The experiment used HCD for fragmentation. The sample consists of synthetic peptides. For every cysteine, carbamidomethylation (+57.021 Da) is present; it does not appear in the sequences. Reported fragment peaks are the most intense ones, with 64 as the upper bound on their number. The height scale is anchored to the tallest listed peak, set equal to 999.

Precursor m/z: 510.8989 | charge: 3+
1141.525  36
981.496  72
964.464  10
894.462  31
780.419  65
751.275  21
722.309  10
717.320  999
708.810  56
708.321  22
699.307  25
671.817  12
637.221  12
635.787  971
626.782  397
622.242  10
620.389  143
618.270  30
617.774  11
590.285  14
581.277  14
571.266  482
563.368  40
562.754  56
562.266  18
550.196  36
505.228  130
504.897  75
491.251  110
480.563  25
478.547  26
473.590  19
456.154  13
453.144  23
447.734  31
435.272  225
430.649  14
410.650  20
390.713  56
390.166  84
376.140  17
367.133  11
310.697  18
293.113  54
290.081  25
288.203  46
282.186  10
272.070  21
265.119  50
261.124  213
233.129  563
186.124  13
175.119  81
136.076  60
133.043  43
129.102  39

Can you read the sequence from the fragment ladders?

Precursor neutral mass is 1529.675 Da (m/z 510.8989, charge state 3+).

Stepping through the y ions from the C-terminus, beginning from water plus a proton (19.018):
y1 175.119: +156.101 = R
y2 288.203: +113.084 = L/I
y3 435.272: +147.069 = F
y4 563.368: +128.096 = K
y5 620.389: +57.021 = G
y6 780.419: +160.030 = C(+57.02)
y7 894.462: +114.043 = N
y8 981.496: +87.034 = S
y9 1141.525: +160.029 = C(+57.02)
From the end of the y ladder to the whole peptide (MH+): 389.16 = a gap that this step does not resolve

Take a proton (1.007) as the start and read the b series from the N-terminus:
b2 261.124: +260.117 = perhaps L/I + M(+15.99), or P + Y (order unknown)
b3 390.166: +129.042 = E
b4 550.196: +160.030 = C(+57.02)
b6 751.275: +201.079 = perhaps N + S (order unknown)

Combined: (260.117 Da)ECSNCGKFLR. These steps give only the mass of each gap. Each L may be isoleucine.

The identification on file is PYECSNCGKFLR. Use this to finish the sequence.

260.117 = PY (calculated 260.116)
Whole peptide: calculated 1529.676 Da, measured 1529.675.

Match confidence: 99%
Ion assignments: 717.320 -> y11++ | 635.787 -> y10++ | 233.129 -> a2 | 571.266 -> y9++ | 626.782 -> y10-H2O++ | 435.272 -> y3 | 261.124 -> b2 | 620.389 -> y5 | 505.228 -> prec-NH3+++ | 491.251 -> y8++ | 390.166 -> b3 | 175.119 -> y1 | 504.897 -> prec-H2O+++ | 981.496 -> y8 | 780.419 -> y6 | 136.076 -> Y immonium | 708.810 -> y11-NH3++ | 390.713 -> y6++ | 562.754 -> y9-NH3++ | 293.113 -> internal YE | 265.119 -> internal YE-CO | 288.203 -> y2 | 133.043 -> C(cam) immonium | 563.368 -> y4 | 1141.525 -> y9 | 550.196 -> b4 | 447.734 -> y7++ | 894.462 -> y7 | 478.547 -> y11+++ | 290.081 -> internal EC | 453.144 -> internal YEC | 272.070 -> internal EC-H2O | 751.275 -> b6 | 310.697 -> y5++ | 562.266 -> y9-H2O++ | 186.124 -> internal GK | 964.464 -> y8-NH3 | 622.242 -> b10++ | 282.186 -> y4++